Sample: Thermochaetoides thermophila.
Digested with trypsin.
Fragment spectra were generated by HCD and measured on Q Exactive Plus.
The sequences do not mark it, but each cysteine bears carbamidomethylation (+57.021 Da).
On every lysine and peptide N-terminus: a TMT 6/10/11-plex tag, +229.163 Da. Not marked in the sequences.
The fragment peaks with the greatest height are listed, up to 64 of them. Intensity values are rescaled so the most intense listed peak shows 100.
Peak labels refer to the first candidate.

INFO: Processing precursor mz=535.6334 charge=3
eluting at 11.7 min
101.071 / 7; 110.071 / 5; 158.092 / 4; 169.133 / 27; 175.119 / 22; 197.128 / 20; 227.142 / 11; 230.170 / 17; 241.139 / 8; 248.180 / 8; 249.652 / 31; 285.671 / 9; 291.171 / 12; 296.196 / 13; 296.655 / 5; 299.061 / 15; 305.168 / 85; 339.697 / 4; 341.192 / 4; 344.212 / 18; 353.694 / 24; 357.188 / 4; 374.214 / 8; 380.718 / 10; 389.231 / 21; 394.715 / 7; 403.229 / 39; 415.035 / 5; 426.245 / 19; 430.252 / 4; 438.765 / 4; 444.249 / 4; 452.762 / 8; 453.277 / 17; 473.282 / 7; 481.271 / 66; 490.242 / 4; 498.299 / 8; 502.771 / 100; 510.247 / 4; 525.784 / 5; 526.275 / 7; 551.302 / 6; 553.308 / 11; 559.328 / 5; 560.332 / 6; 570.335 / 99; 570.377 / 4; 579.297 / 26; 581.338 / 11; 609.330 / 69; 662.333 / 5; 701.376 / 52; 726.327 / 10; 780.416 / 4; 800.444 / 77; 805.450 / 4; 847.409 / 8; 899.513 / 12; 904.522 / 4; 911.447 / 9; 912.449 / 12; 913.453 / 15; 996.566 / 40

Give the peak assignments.
| m/z | ion |
|---|---|
| 175.12 | y1 +R |
| 374.21 | y3 +AQ |
| 473.28 | y4 +V |
| 570.34 | y5 +P |
| 285.67 | y5^2 |
| 701.38 | y6 +M |
| 800.44 | y7 +V |
| 899.51 | y8 +V |
| 996.57 | y9 +P |
| 344.21 | b1 +N |
| 481.27 | b2 +H |
| 241.14 | b2^2 |
| 609.33 | b3 +Q |
| 305.17 | b3^2 |
| 353.69 | b4^2 +P |
| 805.45 | b5 +V |
| 403.23 | b5^2 |
| 904.52 | b6 +V |
| 452.76 | b6^2 |
| 158.09 | y1-NH3 |
| 357.19 | y3-NH3 |
| 553.31 | y5-NH3 |
| 296.66 | b3-NH3^2 |
| 394.72 | b5-NH3^2 |
| 444.25 | b6-NH3^2 |
| 453.28 | a2 |
| 581.34 | a3 |
| 169.13 | int(PV-CO) |
| 197.13 | int(PV) |
| 296.20 | int(PVV) |
| 101.07 | imm. Q |
| 110.07 | imm. H |
| 230.17 | intact tag |

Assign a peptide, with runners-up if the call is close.
NHQPVVMPVAQR, firm